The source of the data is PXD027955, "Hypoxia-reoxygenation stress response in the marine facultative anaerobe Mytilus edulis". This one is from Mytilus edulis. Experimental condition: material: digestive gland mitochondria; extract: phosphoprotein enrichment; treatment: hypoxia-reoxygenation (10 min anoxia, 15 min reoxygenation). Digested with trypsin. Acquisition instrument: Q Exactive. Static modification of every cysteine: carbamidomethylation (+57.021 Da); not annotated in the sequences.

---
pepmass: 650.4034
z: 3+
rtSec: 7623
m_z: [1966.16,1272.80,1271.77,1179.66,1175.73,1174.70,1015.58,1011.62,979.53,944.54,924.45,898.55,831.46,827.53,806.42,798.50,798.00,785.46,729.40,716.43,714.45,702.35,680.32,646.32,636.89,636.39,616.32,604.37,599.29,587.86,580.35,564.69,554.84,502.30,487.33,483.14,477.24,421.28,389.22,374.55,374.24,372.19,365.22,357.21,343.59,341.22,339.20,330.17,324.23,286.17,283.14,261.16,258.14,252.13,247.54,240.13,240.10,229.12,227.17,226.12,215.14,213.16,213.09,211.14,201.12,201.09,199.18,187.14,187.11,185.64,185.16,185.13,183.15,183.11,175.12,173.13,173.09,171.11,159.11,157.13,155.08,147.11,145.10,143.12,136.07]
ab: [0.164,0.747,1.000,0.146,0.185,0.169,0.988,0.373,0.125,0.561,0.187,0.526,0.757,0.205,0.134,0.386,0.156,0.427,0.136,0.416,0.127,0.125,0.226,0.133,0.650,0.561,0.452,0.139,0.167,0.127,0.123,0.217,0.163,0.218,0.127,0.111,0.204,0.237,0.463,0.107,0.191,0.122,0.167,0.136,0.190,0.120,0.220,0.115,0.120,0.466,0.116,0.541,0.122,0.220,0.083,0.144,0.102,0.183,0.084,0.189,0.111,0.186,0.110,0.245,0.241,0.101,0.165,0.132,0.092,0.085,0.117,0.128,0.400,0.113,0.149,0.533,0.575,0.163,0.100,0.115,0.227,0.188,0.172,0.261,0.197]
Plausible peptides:
1. VTGPPILPPHLLQVILNK: very high
Elemental formula: C93H157N23O22 | Precursor mass error: +0.5 ppm | Matched intensity: 31% | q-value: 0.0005
Explained peaks: y1 = 147.11, a2 = 173.13, b2-H2O = 183.11, b2 = 201.12, b3-H2O = 240.13, internal GPP = 252.13, b3 = 258.14, y2 = 261.16, internal PIL = 324.23, internal LQV = 341.22, y3-NH3 = 357.21, internal GPPI = 365.22, y3 = 374.24, internal PPIL = 421.28, y4 = 487.33, y15 3+ = 564.69, y10 2+ = 587.86, y11 2+ = 636.39, y11 2+ iso1 = 636.89, y6 = 714.45, y14 2+ = 798.00, y7 = 827.53, y10 = 1174.70, y11 = 1271.77